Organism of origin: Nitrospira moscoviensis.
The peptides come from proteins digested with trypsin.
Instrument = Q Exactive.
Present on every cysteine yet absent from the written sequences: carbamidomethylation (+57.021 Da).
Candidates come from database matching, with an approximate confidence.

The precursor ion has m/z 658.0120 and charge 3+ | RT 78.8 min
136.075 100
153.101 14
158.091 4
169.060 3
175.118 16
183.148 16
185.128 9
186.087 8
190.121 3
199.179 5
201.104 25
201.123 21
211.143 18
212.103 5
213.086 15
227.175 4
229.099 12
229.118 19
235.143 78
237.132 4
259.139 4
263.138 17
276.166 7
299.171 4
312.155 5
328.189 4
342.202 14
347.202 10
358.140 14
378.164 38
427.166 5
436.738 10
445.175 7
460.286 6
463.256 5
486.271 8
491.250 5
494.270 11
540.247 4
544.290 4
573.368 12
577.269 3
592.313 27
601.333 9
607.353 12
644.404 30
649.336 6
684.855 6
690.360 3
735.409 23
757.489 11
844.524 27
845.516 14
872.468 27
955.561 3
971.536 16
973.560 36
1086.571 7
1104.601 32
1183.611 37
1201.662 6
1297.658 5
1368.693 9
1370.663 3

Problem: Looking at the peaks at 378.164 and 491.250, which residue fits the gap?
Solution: They sit 113.086 apart, and that matches leucine or isoleucine (L/I) (residue mass 113.084).

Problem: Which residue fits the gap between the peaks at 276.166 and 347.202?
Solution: That is a gap of 71.036, so it matches alanine (A) (residue mass 71.037).

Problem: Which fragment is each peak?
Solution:
m/z 136.08: Imm-Y
m/z 158.09: y1-NH3
m/z 175.12: y1
m/z 185.13: IA internal
m/z 186.09: AN internal
m/z 199.18: LI-CO internal
m/z 201.12: DL-CO internal
m/z 212.10: NP internal
m/z 213.09: PD internal
m/z 227.18: LI internal
m/z 229.12: DL internal
m/z 235.14: a2
m/z 237.13: VH internal
m/z 259.14: y2-NH3
m/z 263.14: b2
m/z 276.17: y2
m/z 299.17: IAN internal
m/z 312.16: PDV internal
m/z 342.20: DLI internal
m/z 347.20: y3
m/z 378.16: b3
m/z 436.74: y7 2+
m/z 463.26: a4
m/z 486.27: y8 2+
m/z 491.25: b4
m/z 494.27: y4
m/z 577.27: PDVHQ internal
m/z 592.31: y10 2+
m/z 607.35: y5
m/z 649.34: y11 2+
m/z 684.86: y12 2+
m/z 735.41: y6
m/z 872.47: y7
m/z 971.54: y8
m/z 1086.57: y9
m/z 1183.61: y10
m/z 1297.66: y11
m/z 1368.69: y12

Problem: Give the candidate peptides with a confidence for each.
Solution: {"YVDLIANPDVHQIFATR": 0.99}

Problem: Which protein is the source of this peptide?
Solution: Lysine--tRNA ligase (lysU, A0A0K2GCL3), residues 160 to 176.

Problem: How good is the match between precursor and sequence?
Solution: Calculation gives m/z 658.0144, hence an error of -3.7 ppm.